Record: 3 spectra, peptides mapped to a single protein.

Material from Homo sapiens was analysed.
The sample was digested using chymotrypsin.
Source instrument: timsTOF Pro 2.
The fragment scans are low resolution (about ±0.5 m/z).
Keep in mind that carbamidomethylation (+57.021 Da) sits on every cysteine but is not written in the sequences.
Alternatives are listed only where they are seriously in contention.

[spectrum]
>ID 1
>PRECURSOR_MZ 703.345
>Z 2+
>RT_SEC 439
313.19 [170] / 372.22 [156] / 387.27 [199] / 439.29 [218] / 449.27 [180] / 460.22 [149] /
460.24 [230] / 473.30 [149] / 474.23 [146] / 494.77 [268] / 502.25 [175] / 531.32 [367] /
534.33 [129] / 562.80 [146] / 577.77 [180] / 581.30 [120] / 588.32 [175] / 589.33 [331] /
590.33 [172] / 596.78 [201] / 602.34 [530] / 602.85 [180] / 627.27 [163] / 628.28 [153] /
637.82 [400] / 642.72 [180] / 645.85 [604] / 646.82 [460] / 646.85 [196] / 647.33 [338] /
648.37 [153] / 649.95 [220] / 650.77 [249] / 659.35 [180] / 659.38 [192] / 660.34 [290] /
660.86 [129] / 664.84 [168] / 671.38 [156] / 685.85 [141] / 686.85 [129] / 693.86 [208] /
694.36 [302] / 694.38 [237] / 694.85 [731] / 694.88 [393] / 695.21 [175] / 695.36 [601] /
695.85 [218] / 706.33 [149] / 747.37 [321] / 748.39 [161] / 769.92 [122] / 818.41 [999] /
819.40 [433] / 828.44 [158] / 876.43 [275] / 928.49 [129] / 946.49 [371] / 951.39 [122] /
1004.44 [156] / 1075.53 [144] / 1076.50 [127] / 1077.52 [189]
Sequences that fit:
1. DSKEKASEERNL, near certain, 99%
Marked peaks: y4 531.32; y5 660.34; y6 747.37; y7 818.41; y8 946.49; y9 1075.53; y10^2 602.34; y11^2 645.85; b4 460.24; b5 588.32; b6 659.38; b9 1004.44; b11^2 637.82; y8-H2O 928.49; b3-H2O 313.19; parent-H2O^2 694.36; y6 isotope 748.39; y7 isotope 819.40

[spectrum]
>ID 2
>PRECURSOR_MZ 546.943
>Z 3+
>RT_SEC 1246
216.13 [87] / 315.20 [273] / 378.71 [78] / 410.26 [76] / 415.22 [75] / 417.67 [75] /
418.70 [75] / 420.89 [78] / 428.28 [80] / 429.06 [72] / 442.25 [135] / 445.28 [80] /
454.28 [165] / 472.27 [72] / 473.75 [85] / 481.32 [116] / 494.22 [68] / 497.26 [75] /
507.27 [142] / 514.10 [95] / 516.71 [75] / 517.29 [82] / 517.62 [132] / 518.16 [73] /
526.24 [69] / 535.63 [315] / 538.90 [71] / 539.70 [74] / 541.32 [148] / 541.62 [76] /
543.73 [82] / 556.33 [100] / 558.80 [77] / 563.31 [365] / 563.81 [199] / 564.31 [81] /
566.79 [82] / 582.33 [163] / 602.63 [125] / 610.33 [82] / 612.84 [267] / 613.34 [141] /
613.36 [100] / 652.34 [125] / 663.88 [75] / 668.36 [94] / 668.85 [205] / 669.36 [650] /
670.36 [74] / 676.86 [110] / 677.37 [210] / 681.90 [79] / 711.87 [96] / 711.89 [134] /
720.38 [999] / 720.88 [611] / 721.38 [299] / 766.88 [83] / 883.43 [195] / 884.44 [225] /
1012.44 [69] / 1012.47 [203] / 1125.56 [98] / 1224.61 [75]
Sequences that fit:
1. AQSQVLEDVSQAARH, near certain, 99%
Marked peaks: y4 454.28; y5 582.33; y6 669.36; y8 883.43; y8^2 442.25; y9 1012.47; y10 1125.56; y10^2 563.31; y11 1224.61; y11^2 612.84; y12^2 676.86; y13^2 720.38; b4 415.22; b7^2 378.71; y6-NH3 652.34; b5-NH3 497.26; b6-NH3 610.33; parent-H2O^3 541.32; y6 isotope 670.36

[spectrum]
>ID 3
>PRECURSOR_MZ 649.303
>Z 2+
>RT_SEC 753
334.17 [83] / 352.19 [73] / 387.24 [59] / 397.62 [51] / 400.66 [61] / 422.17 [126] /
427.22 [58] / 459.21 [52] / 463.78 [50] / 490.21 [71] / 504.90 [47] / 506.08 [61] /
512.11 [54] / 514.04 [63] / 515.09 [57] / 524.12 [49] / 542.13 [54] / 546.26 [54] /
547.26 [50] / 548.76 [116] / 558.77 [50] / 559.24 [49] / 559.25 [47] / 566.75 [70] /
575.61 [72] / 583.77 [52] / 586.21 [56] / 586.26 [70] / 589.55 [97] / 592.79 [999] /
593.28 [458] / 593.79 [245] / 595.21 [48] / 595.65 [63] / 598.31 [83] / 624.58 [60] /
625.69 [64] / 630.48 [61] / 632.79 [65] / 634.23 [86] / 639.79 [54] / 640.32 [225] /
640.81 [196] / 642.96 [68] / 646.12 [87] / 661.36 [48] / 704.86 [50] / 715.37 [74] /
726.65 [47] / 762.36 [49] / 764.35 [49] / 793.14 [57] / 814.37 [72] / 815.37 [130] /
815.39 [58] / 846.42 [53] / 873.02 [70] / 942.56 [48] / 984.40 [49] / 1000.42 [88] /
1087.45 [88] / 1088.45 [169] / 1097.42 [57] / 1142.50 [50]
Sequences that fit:
1. IPSGESEVAGGASH, near certain, 99%
Marked peaks: y7 598.31; y9 814.37; y11 1000.42; y12 1087.45; y13^2 592.79; b11 984.40; b13 1142.50; parent-H2O^2 640.32

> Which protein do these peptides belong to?
Synemin (SYNM, O15061).